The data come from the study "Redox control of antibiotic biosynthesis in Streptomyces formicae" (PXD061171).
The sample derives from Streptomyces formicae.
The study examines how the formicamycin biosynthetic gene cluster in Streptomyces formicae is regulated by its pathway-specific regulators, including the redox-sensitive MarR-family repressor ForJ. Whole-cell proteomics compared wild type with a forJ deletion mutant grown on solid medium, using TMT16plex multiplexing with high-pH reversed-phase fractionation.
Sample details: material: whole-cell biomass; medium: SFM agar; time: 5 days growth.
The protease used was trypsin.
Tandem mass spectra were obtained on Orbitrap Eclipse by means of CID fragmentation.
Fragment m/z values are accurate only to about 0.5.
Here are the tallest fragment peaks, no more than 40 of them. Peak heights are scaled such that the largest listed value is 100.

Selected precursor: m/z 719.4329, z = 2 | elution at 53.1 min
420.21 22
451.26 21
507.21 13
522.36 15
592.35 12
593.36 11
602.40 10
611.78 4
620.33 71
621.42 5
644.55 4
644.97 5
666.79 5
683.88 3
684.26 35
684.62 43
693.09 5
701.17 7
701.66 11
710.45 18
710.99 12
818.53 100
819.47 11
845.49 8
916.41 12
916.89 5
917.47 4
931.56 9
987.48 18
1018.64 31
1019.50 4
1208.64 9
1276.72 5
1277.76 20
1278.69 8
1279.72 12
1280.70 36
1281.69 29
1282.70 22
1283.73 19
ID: [TMTpro]-DSLPQAAK[TMTpro]
Confidence in the match: confident
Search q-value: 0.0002
Protein's organism: Streptomyces formicae
Residues whose order the peaks leave open: P4-Q5
Ion assignments:
818.53 y5
620.33 b3
1018.64 y7
420.21 b1
451.26 y1
710.45 precursor-H2O 2+
987.48 b7
522.36 y2
507.21 b2
916.41 b6
592.35 a3
593.36 y3
819.47 y5 isotope
602.40 b3-H2O
931.56 y6
845.49 b5
621.42 b3 isotope
1019.50 y7 isotope